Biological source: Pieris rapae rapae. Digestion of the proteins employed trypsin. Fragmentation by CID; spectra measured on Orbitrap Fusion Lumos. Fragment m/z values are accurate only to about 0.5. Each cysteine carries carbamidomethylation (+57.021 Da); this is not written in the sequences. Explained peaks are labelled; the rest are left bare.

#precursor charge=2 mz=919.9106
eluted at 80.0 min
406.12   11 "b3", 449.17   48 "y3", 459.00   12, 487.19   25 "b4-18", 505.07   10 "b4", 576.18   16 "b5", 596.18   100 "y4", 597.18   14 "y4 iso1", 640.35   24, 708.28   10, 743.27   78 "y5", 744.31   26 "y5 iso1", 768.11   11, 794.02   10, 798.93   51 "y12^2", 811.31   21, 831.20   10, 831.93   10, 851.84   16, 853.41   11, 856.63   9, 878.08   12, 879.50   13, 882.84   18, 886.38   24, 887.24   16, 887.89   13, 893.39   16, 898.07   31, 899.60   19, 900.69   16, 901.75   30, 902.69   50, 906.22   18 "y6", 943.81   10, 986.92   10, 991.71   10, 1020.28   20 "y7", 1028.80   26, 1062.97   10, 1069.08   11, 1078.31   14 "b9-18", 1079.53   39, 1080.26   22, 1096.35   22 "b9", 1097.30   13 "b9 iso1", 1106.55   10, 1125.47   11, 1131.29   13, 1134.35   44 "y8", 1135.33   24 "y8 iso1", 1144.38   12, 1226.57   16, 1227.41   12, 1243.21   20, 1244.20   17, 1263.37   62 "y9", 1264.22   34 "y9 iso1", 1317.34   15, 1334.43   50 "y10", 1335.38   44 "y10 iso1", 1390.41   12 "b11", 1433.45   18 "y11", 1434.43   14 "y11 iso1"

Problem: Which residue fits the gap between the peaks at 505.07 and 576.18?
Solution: gap=71.11; residue=alanine (A); residue mass=71.04

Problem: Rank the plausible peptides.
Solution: ELYVAENNYFFCNR (prob. 99%)

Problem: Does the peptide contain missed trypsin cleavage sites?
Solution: No site was missed.

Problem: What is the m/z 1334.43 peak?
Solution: The identity of the m/z 1334.43 peak is y10: the last 10 residues (AENNYFFCNR), charge 1+.

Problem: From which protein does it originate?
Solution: Uncharacterized protein (PIBRA_LOCUS9432, A0A9P0TKD3, Pieris brassicae), residues 165 to 178; number of other genes with the same peptide: 1.